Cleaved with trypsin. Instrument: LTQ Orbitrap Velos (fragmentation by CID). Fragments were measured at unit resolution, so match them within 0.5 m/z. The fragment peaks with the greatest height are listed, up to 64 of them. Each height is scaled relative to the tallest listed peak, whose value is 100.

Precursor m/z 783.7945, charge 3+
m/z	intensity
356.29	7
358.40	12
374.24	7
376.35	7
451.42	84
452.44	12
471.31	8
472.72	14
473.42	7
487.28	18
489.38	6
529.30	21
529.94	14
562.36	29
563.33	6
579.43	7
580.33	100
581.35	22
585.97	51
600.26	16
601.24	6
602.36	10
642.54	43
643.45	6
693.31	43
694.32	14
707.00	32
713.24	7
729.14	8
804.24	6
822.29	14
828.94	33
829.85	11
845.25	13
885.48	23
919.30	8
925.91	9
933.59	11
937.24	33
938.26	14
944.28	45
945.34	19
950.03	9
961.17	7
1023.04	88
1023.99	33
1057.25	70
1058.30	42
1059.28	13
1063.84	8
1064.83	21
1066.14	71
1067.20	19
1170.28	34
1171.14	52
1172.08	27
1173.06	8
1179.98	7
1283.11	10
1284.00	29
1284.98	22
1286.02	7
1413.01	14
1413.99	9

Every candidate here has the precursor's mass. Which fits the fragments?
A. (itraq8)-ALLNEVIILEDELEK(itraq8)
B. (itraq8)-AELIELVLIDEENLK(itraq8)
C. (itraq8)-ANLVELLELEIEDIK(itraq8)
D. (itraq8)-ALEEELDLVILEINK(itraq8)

A = (itraq8)-ALLNEVIILEDELEK(itraq8). How many b and y ions does each candidate match? 16 for A, 3 for B, 4 for C and 3 for D.

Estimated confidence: 99%
Interpreted peaks: 451.42 y1+ | 580.33 y2+ | 693.31 y3+ | 822.29 y4+ | 937.24 y5+ | 1066.14 y6+ | 489.38 b2+ | 602.36 b3+ | 845.25 b5+ | 944.28 b6+ | 472.72 b6++ | 1057.25 b7+ | 529.30 b7++ | 585.97 b8++ | 642.54 b9++ | 707.00 b10++ | 828.94 b12++ | 885.48 b13++ | 950.03 b14++ | 804.24 y4-H2O+ | 919.30 y5-H2O+ | 452.44 y1+ isotope | 581.35 y2+ isotope | 694.32 y3+ isotope | 938.26 y5+ isotope | 945.34 b6+ isotope | 1058.30 b7+ isotope | 1067.20 y6+ isotope